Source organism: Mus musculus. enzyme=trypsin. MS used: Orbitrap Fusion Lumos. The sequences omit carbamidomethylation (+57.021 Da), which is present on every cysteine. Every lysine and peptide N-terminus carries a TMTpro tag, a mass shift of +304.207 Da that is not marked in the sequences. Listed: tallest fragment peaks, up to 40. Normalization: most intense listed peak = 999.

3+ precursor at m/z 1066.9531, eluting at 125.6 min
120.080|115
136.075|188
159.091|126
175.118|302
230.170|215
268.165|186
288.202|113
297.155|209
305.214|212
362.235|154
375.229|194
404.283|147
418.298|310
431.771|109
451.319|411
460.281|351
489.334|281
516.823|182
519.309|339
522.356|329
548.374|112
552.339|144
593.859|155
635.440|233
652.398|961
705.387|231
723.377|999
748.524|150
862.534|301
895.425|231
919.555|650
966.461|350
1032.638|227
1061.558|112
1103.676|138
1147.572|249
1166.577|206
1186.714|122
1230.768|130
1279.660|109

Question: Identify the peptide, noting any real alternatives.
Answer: IAYPLGLATLGATVCYPAQSVIIAK (prob. 0.99)

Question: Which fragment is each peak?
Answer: {"imm(Y)": 136.08, "int PLG": 268.17, "int PAQ": 297.16, "whole tag": 305.21, "b1": 418.30, "y1": 451.32, "b2": 489.33, "y2": 522.36, "y3": 635.44, "b3": 652.40, "y4": 748.52, "b5": 862.53, "b6": 919.56, "b7": 1032.64, "b8": 1103.68, "b9-H2O": 1186.71, "y9": 1230.77}

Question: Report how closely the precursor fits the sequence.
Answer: Against the calculated m/z of 1066.9534, the error is -0.3 ppm.

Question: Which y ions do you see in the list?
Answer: y1, y2, y3, y4 and y9.

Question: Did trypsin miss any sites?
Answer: No, none.

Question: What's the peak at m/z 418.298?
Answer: m/z 418.298 is assigned as b1, that is, the first residue (I), charge 1+.